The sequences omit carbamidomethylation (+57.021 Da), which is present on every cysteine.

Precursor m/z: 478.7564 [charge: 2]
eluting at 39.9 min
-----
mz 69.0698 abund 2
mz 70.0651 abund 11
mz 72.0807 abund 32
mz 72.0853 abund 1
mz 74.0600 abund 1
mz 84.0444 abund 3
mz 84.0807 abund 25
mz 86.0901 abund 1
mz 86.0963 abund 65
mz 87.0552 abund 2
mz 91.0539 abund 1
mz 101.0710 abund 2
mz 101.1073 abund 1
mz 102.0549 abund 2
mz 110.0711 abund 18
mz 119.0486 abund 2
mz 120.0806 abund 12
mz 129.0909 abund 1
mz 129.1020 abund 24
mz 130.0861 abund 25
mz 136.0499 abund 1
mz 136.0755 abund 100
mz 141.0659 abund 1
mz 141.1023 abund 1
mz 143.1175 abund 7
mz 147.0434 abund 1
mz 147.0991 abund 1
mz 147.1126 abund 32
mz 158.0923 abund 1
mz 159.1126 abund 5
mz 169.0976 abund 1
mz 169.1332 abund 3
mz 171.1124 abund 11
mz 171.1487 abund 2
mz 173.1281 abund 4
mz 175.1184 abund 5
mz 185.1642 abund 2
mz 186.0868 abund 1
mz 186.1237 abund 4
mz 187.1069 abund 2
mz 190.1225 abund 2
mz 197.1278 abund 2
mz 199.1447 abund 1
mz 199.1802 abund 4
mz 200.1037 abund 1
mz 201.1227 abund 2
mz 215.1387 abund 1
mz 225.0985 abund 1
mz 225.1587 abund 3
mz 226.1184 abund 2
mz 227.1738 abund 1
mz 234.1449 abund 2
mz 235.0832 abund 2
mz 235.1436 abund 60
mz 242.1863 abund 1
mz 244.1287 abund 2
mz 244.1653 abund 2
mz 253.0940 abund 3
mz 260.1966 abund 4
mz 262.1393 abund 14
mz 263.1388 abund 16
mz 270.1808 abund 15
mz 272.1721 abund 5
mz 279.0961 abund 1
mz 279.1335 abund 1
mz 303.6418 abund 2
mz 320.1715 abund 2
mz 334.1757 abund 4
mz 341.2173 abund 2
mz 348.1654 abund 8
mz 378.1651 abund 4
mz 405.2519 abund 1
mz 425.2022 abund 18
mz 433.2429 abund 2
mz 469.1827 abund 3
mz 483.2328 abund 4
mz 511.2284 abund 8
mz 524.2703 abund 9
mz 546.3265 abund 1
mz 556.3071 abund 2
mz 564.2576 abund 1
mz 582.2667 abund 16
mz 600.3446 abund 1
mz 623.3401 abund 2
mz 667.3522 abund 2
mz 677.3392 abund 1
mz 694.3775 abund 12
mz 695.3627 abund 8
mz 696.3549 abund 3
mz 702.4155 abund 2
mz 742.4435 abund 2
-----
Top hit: YVGYVLDK (prob. 90%)
Modifications: none; Formula: C46H69N9O13; Precursor error: -3.4 ppm; Share of listed intensity explained: 60%; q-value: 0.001; From protein: Homeobox protein CDX-1 (CDX1, P47902); Taxon: Homo sapiens; Measured neutral mass: 955.498 Da
What each peak is:
  72.0807 imm. V
  84.0807 imm. K-17
  86.0963 imm. L/I
  101.1073 imm. K
  129.1020 y1-18
  130.0861 y1-17
  136.0755 imm. Y
  147.1126 y1
  235.1436 a2
  244.1287 y2-18
  262.1393 y2
  263.1388 b2
  433.2429 internal GYVL
  694.3775 y6

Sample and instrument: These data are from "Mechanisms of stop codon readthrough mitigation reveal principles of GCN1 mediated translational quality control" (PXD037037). Species listed for the study: Caenorhabditis elegans and Homo sapiens. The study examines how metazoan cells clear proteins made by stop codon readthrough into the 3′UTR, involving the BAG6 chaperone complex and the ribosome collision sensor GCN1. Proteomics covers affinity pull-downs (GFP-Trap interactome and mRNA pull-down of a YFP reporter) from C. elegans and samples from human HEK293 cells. The proteins had been digested by trypsin. These are HCD spectra acquired on Q Exactive HF.